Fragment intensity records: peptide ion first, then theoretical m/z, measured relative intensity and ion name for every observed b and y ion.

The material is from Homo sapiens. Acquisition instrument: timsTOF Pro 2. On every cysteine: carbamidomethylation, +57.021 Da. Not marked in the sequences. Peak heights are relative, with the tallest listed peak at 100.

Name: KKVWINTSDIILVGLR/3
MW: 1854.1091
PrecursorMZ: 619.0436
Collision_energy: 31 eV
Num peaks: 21
279.192 12 y5++
345.224 33 y3
435.763 53 b7++
444.293 48 y4
479.279 12 b8++
536.793 25 b9++
557.377 53 y5
593.335 18 b10++
649.877 21 b11++
655.429 21 b5
670.461 100 y6
755.953 21 b13++
769.472 24 b6
783.545 12 y7
870.520 5 b7
898.572 29 y8
957.552 5 b8
985.604 4 y9
1072.579 12 b9
1185.663 5 b10
1298.747 11 b11

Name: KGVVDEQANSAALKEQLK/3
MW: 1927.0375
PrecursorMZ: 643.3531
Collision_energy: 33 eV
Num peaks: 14
471.238 64 b9++
514.754 73 b10++
517.298 82 y4
628.330 82 b6
650.865 53 y12++
715.386 78 y13++
756.389 22 b7
772.899 22 y14++
827.426 73 b8
829.514 100 y7
900.479 47 y17++
941.469 51 b9
987.583 98 y9
1283.659 78 b13

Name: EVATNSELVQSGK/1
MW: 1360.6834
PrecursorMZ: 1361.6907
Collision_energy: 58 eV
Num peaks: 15
419.225 33 y4
515.246 29 b5
518.293 13 y5
602.278 29 b6
631.377 100 y6
760.420 13 y7
844.405 13 b8
847.452 12 y8
943.473 19 b9
1062.543 33 y10
1071.532 65 b10
1133.580 43 y11
1158.564 25 b11
1215.585 45 b12
1232.648 24 y12

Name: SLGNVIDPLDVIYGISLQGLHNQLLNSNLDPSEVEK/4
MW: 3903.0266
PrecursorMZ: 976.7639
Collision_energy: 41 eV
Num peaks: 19
372.188 88 b4
375.224 79 y3
471.256 28 b5
504.266 16 y4
584.340 12 b6
591.298 33 y5
688.351 35 y6
699.367 35 b7
729.378 32 y13++
803.378 28 y7
1030.505 14 y9
1123.599 100 b11
1168.098 80 y21++
1224.150 14 b23++
1224.640 95 y22++
1231.580 12 y11
1253.151 28 y23++
1280.692 73 b24++
1569.852 27 b15

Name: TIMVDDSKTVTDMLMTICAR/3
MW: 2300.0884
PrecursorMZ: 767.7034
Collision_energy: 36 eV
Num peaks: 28
346.180 98 b3
376.183 31 y6++
406.187 31 y3
445.248 25 b4
519.271 50 y4
560.275 32 b5
606.283 9 y10++
620.318 100 y5
653.813 75 b12++
675.302 8 b6
719.334 63 b13++
751.359 83 y6
770.388 17 y13++
775.876 10 b14++
813.904 49 y14++
864.443 40 y7
871.418 70 y15++
928.931 10 y16++
978.465 43 y17++
991.477 16 b9
995.484 8 y8
1043.986 33 y18++
1110.510 8 y9
1191.593 57 b11
1211.558 28 y10
1306.620 8 b12
1411.674 39 y12
1437.660 10 b13

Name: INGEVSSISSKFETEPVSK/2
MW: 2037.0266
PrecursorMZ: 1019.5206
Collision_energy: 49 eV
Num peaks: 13
333.213 100 y3
430.266 100 y4
513.267 67 b5
660.356 43 y6
687.331 37 b7
789.399 59 y7
800.415 56 b8
887.447 19 b9
936.467 20 y8
1238.626 48 y11
1249.642 87 b12
1351.710 44 y12
1378.685 43 b13

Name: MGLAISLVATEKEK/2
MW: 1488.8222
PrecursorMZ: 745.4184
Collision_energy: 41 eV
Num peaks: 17
189.069 42 b2
302.153 90 b3
373.190 67 b4
404.250 100 y3
486.274 26 b5
533.293 15 y4
573.307 30 b6
634.341 42 y5
686.391 18 b7
705.378 91 y6
785.459 6 b8
804.446 40 y7
917.530 39 y8
1004.562 78 y9
1117.646 35 y10
1188.683 20 y11
1358.789 21 y13

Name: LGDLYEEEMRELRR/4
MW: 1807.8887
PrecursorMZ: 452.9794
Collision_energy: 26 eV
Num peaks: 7
286.140 57 b3
331.220 26 y2
444.304 23 y3
559.790 90 y8++
624.312 57 y9++
705.843 100 y10++
1236.557 26 b10

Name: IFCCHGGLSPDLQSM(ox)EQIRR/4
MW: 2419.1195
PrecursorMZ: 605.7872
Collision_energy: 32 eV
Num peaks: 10
359.644 15 b5++
473.207 10 b8++
572.363 30 y4
588.811 32 y9++
646.325 50 y10++
832.323 61 b7
851.931 100 y15++
920.460 20 y16++
935.473 29 y7
1000.475 23 y17++

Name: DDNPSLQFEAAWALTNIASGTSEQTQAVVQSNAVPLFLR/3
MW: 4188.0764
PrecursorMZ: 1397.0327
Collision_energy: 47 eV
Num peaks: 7
345.104 36 b3
645.408 85 y5
1016.589 15 y9
1152.103 18 y22++
1265.667 100 y24++
1342.784 66 y12
1642.927 22 y15

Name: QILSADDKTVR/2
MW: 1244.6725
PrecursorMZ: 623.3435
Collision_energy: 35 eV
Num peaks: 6
442.266 24 b4
503.330 73 y4
618.357 100 y5
804.421 68 y7
891.453 24 y8
1004.537 98 y9

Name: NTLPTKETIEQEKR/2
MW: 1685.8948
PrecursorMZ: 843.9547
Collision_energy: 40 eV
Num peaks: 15
303.214 24 y2
329.182 65 b3
560.315 100 y4
689.358 74 y5
784.420 28 b7
885.468 10 b8
903.489 26 y7
1032.532 67 y8
1160.627 10 y9
1255.653 10 b11
1261.675 52 y10
1358.727 54 y11
1384.695 34 b12
1471.812 11 y12
1512.790 43 b13

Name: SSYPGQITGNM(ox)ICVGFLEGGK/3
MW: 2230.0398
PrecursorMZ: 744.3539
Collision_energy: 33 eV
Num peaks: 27
261.156 52 y3
338.135 58 b3
390.198 71 y4
435.187 44 b4
483.739 61 y9++
503.282 14 y5
540.281 76 y10++
613.799 50 y11++
620.267 8 b6
650.351 35 y6
707.372 49 y7
733.352 50 b7
749.855 37 y14++
806.397 20 y15++
806.441 79 y8
834.399 24 b8
891.421 35 b9
947.464 100 y18++
966.471 26 y9
1005.464 34 b10
1079.555 29 y10
1152.499 18 b11
1265.583 25 b12
1340.634 37 y12
1397.655 8 y13
1498.703 40 y14
1611.787 11 y15

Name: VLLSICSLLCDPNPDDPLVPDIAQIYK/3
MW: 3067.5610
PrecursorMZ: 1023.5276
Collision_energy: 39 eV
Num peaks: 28
326.244 13 b3
413.276 82 b4
423.260 28 y3
474.263 71 y8++
523.798 69 y9++
526.360 54 b5
551.319 48 y4
622.356 30 y5
628.866 100 y11++
686.391 34 b6
735.440 54 y6
773.423 45 b7
792.419 63 y14++
886.507 43 b8
897.967 92 y16++
947.520 91 y8
955.481 29 y17++
999.591 14 b9
1035.496 30 y18++
1046.588 29 y9
1092.038 69 y19++
1148.580 41 y20++
1159.621 11 b10
1256.725 25 y11
1274.648 13 b11
1371.752 26 y12
1485.744 24 b13
1583.832 11 y14